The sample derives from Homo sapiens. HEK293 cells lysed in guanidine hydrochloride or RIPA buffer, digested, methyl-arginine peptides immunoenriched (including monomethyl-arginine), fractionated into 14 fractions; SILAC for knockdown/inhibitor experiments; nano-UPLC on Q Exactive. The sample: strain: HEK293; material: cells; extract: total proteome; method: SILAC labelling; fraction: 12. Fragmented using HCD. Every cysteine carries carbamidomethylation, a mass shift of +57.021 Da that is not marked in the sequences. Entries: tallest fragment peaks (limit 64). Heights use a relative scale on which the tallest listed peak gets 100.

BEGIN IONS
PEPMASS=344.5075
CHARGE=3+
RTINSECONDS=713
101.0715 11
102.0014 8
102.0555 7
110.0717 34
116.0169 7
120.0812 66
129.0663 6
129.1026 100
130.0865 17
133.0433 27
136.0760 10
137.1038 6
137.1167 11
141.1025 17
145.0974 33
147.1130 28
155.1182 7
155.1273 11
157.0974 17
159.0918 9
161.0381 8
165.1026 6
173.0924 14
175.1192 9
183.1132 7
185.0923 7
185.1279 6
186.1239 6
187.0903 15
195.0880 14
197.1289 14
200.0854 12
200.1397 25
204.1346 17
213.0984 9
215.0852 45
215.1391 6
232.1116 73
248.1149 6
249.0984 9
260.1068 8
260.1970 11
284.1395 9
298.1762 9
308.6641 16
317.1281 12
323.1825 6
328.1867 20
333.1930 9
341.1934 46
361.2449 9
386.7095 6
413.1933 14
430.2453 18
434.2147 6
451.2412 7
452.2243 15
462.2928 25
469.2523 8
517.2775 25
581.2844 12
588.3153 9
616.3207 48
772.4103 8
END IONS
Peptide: CVGVFQHGK (99%)
Elemental formula: C45H70N14O12S; Theoretical neutral mass: 1030.5018 Da; Precursor mass error: -1.1 ppm; Bond coverage: 7 of 8; Order not shown by the fragments: C1-V2
Ion assignments: 129.1026 = y1-H2O, 232.1116 = a2, 120.0812 = F immonium, 616.3207 = y5, 341.1934 = y3, 110.0717 = H immonium, 147.1130 = y1, 133.0433 = a1, 130.0865 = y1-NH3, 204.1346 = y2, 308.6641 = y5^2, 452.2243 = y4-NH3, 413.1933 = internal-FQH, 317.1281 = b3, 101.0715 = Q immonium, 772.4103 = y7, 260.1068 = b2, 469.2523 = y4, 451.2412 = y4-H2O, 386.7095 = y7^2, 186.1239 = y2-H2O, 323.1825 = y3-H2O